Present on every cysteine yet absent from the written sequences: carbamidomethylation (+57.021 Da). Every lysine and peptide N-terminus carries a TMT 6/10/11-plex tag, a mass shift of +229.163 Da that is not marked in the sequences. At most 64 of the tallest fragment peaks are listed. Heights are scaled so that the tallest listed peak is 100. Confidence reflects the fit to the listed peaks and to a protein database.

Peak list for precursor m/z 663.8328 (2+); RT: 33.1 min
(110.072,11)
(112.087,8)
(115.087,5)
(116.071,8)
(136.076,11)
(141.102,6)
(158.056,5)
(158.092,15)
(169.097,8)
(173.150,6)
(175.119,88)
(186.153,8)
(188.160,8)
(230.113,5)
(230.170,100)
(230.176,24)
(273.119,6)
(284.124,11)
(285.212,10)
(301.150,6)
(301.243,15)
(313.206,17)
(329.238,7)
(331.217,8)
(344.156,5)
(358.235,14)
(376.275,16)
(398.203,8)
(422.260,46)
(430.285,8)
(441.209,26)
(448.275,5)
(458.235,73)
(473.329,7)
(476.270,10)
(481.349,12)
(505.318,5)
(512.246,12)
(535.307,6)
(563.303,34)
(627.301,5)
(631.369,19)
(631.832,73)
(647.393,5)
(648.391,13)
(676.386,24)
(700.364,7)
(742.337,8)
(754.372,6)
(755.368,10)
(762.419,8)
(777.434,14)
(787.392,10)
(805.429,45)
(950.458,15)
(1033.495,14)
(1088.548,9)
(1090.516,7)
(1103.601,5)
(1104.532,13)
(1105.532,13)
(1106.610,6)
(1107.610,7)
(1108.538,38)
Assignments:
- y1, 175.119
- y4, 458.235
- y6, 700.364
- y7, 787.392
- y8, 950.458
- b3, 627.301
- y1-NH3, 158.092
- y2-NH3, 273.119
- y3-NH3, 344.156
- y4-NH3, 441.209
- b2-CH4SO, 476.270
- b3-CH4SO, 563.303
- b4-CH4SO, 676.386
- b5-CH4SO, 805.429
- b8-CH4SO, 1088.548
- prec-CH4SO^2, 631.832
- int(PAD), 284.124
- immonium R-NH3, 112.087
- immonium Y, 136.076
- intact tag, 230.170
Rank 1: M[+15.9949]YSIEPADR [99%]
Elemental formula: C54[13C]4H92N13[15N]O19S
Order taken from the database: I4-E5, P6-D8

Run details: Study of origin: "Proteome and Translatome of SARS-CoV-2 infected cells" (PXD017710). Species of origin: Homo sapiens. Experimental condition: run type: fraction series; material: cells; fraction: 2. Cleavage enzyme: trypsin. Fragmentation was carried out by HCD, with Q Exactive HF as the instrument.